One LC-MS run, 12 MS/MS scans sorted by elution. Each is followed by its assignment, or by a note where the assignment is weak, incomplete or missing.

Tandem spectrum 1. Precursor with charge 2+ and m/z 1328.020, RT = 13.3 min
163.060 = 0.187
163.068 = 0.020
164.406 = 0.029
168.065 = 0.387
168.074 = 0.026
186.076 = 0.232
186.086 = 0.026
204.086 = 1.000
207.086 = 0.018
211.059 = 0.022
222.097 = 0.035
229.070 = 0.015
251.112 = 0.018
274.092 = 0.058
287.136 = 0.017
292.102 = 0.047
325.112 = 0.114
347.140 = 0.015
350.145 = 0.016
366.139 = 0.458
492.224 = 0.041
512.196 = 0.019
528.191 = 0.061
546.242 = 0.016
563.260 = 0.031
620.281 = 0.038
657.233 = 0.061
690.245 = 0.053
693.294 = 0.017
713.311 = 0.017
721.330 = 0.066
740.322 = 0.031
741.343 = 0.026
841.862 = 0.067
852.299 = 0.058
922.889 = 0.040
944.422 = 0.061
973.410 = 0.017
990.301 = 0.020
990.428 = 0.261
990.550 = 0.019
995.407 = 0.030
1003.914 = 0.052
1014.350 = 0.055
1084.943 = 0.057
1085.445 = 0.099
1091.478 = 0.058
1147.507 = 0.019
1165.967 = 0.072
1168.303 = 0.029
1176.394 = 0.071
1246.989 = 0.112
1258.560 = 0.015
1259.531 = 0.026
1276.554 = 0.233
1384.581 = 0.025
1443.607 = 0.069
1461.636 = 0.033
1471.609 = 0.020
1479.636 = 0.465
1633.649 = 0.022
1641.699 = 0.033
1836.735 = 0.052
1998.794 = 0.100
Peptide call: NATPGDTGAGC(cam)QK, glycosylated (about 1378 Da of glycan, composition uncertain) (prob. 0.90)
Explained peaks:
| m/z | ion |
|---|---|
| 204.09 | ox HexNAc |
| 1479.64 | Y1 |
| 366.14 | ox HexHexNAc |
| 168.07 | ox HexNAc-2H2O |
| 990.43 | y10 |
| 1276.55 | Y0 |
| 186.08 | ox HexNAc-H2O |
| 1085.45 | Y5^2 M+1 |
| 841.86 | Y2^2 |
| 721.33 | y7 |
| 528.19 | ox Hex2HexNAc |
| 1091.48 | y11 |
| 1084.94 | Y5^2 |
| 1003.91 | Y4^2 |
| 492.22 | y4 |
| 922.89 | Y3^2 |
| 620.28 | y6 |
| 563.26 | y5 |
| 740.32 | Y1^2 |
| 186.09 | b2 |
| 287.14 | b3 |
| 973.41 | y10-NH3 |
| 546.24 | y11^2 |

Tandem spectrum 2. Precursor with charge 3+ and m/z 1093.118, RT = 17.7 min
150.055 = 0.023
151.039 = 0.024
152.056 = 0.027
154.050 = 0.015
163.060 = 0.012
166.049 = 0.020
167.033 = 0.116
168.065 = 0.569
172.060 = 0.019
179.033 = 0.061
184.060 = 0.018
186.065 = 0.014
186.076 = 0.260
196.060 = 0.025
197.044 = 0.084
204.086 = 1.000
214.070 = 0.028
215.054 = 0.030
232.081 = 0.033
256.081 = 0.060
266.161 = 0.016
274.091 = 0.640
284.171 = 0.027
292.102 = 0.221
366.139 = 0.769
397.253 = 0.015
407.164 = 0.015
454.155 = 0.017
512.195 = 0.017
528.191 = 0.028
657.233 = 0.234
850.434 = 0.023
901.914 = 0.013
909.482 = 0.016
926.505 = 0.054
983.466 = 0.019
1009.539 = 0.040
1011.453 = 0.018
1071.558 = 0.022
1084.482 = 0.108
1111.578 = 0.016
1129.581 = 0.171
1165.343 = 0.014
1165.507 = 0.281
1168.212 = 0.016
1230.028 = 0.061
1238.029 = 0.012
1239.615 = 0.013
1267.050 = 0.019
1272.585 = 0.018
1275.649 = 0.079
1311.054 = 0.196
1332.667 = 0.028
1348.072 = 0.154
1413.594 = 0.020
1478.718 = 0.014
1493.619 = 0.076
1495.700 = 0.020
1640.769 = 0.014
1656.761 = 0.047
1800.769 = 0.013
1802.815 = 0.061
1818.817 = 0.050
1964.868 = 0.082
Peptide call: N(HexNAc4Hex5Fuc1NeuAc2)QSSLLHK (prob. 0.90)
Bond coverage: 2 of 7
Explained peaks:
| m/z | ion |
|---|---|
| 204.09 | ox HexNAc |
| 366.14 | ox HexHexNAc |
| 274.09 | ox NeuAc-H2O |
| 168.07 | ox HexNAc-2H2O |
| 186.08 | ox HexNAc-H2O |
| 657.23 | ox HexHexNAcNeuAc |
| 292.10 | ox NeuAc |
| 1129.58 | Y1 |
| 1275.65 | Y1+Fuc |
| 926.51 | Y0 |
| 1818.82 | Y5 |
| 1656.76 | Y4 |
| 528.19 | ox Hex2HexNAc |
| 1332.67 | Y2 |
| 284.17 | y2 |
| 512.20 | ox HexHexNAcFuc |
| 266.16 | y2-H2O |
| 397.25 | y3 |
| 1478.72 | Y2+Fuc |

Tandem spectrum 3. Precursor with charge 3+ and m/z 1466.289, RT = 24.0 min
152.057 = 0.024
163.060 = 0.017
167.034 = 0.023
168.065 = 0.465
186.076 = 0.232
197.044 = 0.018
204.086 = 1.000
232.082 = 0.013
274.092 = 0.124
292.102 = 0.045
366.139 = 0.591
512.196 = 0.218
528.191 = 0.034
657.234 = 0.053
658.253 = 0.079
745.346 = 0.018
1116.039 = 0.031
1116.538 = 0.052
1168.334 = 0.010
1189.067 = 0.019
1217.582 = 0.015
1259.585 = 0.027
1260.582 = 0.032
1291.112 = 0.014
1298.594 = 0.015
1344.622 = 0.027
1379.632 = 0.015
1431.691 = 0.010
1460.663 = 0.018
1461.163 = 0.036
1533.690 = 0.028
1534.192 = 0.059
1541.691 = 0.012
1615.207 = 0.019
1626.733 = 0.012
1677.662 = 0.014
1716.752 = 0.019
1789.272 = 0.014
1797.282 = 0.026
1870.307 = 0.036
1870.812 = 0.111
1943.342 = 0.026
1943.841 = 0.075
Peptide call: not identified

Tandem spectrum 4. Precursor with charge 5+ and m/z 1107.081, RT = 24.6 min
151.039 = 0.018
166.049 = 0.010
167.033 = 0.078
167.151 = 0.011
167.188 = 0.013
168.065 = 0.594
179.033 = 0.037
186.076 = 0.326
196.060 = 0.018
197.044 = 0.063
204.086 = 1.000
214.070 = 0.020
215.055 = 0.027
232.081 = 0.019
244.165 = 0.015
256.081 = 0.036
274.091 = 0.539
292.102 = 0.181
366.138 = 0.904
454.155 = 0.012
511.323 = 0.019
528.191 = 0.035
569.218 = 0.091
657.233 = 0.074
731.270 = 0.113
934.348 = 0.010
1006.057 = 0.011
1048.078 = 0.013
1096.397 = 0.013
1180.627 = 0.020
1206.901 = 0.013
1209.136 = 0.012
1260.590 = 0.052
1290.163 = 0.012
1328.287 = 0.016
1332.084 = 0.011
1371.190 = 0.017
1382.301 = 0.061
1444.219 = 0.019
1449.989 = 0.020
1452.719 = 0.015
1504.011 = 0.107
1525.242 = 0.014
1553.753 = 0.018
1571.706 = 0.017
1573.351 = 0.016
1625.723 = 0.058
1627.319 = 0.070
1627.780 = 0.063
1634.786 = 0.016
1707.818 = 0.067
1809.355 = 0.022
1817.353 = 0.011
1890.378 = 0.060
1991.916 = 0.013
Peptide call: no confident match

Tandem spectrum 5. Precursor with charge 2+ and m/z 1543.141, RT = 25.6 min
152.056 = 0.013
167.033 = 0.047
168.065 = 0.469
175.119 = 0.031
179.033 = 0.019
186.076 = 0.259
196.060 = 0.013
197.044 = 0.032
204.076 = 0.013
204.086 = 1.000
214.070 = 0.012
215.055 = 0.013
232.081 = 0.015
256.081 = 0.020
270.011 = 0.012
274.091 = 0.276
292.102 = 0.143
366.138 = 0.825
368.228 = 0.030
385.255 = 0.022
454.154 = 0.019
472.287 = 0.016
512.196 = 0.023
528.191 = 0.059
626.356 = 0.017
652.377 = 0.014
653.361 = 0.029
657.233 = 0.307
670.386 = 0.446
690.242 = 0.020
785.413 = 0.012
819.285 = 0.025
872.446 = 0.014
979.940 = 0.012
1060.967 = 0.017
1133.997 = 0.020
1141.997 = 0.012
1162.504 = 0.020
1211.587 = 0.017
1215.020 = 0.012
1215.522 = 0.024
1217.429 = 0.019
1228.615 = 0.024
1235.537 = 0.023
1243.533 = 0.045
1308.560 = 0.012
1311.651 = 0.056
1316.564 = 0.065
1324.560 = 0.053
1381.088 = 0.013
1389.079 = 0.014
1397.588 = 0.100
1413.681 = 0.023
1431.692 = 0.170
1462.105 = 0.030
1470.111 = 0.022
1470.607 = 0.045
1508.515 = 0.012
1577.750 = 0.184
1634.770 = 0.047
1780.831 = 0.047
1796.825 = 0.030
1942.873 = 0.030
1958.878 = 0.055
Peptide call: EN(HexNAc3Hex5Fuc1NeuAc1)ISDPTSPLR (prob. 0.90)
Bond coverage: 6 of 10
Explained peaks:
| m/z | ion |
|---|---|
| 204.09 | ox HexNAc |
| 366.14 | ox HexHexNAc |
| 168.07 | ox HexNAc-2H2O |
| 670.39 | y6 |
| 657.23 | ox HexHexNAcNeuAc |
| 274.09 | ox NeuAc-H2O |
| 186.08 | ox HexNAc-H2O |
| 1577.75 | Y1+Fuc |
| 1431.69 | Y1 |
| 292.10 | ox NeuAc |
| 528.19 | ox Hex2HexNAc |
| 1958.88 | Y4 |
| 1634.77 | Y2 |
| 1780.83 | Y2+Fuc |
| 175.12 | y1 |
| 1796.83 | Y3 |
| 368.23 | y3-NH3 |
| 653.36 | y6-NH3 |
| 1228.62 | Y0 |
| 512.20 | ox HexHexNAcFuc |
| 385.26 | y3 |
| 1060.97 | Y5^2 |
| 472.29 | y4 |
| 652.38 | y6-H2O |
| 872.45 | y8 |
| 785.41 | y7 |
| 979.94 | Y4^2 |

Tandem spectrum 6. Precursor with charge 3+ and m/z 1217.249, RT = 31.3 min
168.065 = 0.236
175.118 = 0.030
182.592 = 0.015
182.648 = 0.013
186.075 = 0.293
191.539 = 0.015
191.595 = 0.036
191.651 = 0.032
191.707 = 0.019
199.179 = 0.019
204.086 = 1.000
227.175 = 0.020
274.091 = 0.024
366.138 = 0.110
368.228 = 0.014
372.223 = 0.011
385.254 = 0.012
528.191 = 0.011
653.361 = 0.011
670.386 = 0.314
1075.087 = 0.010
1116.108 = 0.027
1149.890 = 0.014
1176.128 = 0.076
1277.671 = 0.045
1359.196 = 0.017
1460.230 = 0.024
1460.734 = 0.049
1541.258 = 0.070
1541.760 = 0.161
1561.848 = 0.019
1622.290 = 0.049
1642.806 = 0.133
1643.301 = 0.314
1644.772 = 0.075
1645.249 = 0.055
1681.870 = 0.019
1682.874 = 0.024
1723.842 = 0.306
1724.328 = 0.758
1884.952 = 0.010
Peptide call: IIVPLNNREN(HexNAc5Hex3)ISDPTSPLR (prob. 0.90)
Bond coverage: 4 of 18
Explained peaks:
| m/z | ion |
|---|---|
| 204.09 | ox HexNAc |
| 670.39 | y6 |
| 186.08 | ox HexNAc-H2O |
| 168.07 | ox HexNAc-2H2O |
| 366.14 | ox HexHexNAc |
| 1176.13 | Y1^2 |
| 1277.67 | Y2^2 |
| 175.12 | y1 |
| 227.18 | b2 |
| 199.18 | a2 |
| 368.23 | y3-NH3 |
| 385.25 | y3 |
| 528.19 | ox Hex2HexNAc |
| 653.36 | y6-NH3 |

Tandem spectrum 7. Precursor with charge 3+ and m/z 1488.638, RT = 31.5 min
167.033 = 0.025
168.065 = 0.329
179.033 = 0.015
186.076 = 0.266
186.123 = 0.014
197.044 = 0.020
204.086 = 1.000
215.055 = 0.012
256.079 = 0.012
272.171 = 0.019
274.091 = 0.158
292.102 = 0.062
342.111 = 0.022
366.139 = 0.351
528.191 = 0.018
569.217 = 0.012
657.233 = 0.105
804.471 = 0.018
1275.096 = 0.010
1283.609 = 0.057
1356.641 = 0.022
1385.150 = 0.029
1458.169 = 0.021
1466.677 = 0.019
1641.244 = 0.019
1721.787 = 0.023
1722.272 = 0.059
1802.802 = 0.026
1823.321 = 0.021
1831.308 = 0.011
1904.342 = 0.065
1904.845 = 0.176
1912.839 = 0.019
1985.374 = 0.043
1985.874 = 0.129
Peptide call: unknown

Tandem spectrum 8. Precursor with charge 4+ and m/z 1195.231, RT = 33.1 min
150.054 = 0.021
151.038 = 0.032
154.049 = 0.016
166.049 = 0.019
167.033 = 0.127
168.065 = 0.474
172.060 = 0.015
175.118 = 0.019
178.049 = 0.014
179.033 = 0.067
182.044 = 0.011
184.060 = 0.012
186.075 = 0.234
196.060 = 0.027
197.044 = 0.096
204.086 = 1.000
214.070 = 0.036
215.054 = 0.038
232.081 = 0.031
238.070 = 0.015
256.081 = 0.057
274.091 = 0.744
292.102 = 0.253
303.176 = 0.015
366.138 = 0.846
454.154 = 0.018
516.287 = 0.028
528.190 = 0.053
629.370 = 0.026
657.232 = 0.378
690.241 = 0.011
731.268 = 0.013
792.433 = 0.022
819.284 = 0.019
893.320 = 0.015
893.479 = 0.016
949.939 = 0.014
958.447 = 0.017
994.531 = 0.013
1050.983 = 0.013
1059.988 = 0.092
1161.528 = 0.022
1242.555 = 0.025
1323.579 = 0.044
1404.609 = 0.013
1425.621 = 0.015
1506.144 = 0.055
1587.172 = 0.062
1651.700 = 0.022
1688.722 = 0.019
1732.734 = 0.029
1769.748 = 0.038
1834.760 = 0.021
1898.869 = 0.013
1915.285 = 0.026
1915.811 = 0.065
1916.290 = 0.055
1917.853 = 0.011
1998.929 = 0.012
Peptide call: QDQC(cam)IYN(HexNAc5Hex6NeuAc3)TTYLNVQR with an M+1 precursor (prob. 0.90)
Bond coverage: 7 of 14
Explained peaks:
| m/z | ion |
|---|---|
| 204.09 | ox HexNAc |
| 366.14 | ox HexHexNAc |
| 274.09 | ox NeuAc-H2O |
| 168.07 | ox HexNAc-2H2O |
| 657.23 | ox HexHexNAcNeuAc |
| 292.10 | ox NeuAc |
| 186.08 | ox HexNAc-H2O |
| 1059.99 | Y1^2 |
| 528.19 | ox Hex2HexNAc |
| 1323.58 | Y4^2 |
| 516.29 | y4 |
| 629.37 | y5 |
| 1242.56 | Y3^2 |
| 1161.53 | Y2^2 |
| 792.43 | y6 |
| 175.12 | y1 |
| 958.45 | Y0^2 |
| 893.48 | y7 |
| 303.18 | y2 |
| 994.53 | y8 |
| 1404.61 | Y5^2 |

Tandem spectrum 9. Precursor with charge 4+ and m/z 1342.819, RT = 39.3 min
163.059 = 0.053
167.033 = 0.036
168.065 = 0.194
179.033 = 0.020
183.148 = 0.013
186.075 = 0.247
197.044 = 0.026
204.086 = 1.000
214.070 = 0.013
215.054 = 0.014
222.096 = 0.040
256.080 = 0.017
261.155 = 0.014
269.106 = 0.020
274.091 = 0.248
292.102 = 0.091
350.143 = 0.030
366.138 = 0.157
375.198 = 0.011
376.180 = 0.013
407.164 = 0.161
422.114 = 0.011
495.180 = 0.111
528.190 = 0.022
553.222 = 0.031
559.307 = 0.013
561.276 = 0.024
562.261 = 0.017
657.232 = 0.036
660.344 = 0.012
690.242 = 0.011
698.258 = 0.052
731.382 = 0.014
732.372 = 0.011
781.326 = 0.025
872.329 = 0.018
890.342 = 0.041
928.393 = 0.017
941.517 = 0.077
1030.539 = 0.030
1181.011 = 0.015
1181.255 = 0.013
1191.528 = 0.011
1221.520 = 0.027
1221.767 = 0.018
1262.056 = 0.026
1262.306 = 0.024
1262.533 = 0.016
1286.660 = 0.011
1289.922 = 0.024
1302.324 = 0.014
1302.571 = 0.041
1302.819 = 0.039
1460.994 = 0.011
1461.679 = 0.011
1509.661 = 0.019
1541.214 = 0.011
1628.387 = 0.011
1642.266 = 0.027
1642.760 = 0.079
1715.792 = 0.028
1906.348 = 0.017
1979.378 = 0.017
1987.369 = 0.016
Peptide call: none found

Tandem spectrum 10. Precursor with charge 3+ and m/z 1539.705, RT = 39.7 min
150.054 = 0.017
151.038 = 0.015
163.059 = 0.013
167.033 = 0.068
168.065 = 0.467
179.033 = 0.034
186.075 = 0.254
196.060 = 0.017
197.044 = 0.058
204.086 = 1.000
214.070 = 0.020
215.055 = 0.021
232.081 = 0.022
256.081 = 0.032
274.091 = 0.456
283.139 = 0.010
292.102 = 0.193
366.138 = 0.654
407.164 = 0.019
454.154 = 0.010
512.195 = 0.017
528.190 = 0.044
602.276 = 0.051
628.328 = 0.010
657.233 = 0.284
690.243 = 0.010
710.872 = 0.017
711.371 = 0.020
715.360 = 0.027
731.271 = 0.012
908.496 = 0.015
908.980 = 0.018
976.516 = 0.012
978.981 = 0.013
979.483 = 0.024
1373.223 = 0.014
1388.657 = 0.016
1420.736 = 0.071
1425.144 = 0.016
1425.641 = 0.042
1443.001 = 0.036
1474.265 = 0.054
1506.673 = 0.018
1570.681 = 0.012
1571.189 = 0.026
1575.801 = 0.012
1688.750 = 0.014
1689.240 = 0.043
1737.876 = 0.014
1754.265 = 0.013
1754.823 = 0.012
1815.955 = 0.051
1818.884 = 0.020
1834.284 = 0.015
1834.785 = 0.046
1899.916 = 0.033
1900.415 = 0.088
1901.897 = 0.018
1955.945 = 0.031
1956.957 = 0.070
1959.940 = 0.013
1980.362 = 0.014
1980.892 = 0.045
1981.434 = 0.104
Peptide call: not identified

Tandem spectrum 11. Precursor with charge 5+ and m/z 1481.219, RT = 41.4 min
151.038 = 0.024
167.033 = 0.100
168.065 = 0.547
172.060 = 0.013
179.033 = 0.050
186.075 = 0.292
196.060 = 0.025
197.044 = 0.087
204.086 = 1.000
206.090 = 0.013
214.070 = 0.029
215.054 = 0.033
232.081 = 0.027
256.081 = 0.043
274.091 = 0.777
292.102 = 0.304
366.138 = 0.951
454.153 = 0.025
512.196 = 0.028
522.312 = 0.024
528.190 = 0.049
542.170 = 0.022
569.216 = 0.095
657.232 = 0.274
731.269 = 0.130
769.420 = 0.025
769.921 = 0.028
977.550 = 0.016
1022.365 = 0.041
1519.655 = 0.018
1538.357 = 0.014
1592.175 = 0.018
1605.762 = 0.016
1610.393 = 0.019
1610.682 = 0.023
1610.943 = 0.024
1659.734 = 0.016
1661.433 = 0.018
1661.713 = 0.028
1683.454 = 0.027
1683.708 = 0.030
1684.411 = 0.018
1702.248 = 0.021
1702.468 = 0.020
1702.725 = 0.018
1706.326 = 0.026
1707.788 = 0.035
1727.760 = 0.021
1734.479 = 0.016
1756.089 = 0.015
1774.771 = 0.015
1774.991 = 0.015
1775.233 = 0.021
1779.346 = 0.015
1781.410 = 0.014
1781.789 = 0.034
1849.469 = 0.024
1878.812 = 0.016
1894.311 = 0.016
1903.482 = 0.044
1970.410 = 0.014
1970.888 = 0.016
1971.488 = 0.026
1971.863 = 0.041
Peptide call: none found

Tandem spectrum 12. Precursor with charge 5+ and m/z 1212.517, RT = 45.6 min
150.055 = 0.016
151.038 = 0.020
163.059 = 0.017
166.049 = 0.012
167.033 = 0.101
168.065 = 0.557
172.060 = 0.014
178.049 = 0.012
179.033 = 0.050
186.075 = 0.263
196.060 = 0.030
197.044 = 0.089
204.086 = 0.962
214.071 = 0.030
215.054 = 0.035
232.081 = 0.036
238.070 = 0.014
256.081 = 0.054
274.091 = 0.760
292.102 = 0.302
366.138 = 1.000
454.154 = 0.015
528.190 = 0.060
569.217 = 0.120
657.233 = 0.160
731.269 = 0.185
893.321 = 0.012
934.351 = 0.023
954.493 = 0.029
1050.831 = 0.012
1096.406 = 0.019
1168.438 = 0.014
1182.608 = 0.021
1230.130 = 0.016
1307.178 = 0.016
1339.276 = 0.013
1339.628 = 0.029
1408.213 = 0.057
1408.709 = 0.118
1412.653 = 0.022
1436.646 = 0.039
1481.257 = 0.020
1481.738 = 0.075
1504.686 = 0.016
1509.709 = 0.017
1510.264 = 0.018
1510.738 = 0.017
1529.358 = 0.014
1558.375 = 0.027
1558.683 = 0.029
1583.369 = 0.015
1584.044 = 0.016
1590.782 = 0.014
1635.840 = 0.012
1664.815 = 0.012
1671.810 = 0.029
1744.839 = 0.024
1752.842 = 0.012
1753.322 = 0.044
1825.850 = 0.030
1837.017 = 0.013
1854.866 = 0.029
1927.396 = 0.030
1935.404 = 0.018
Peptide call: no reliable match

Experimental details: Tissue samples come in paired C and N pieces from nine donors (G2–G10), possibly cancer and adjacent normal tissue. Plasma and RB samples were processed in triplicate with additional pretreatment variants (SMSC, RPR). The peptides result from digestion with trypsin. Fragmentation method: HCD.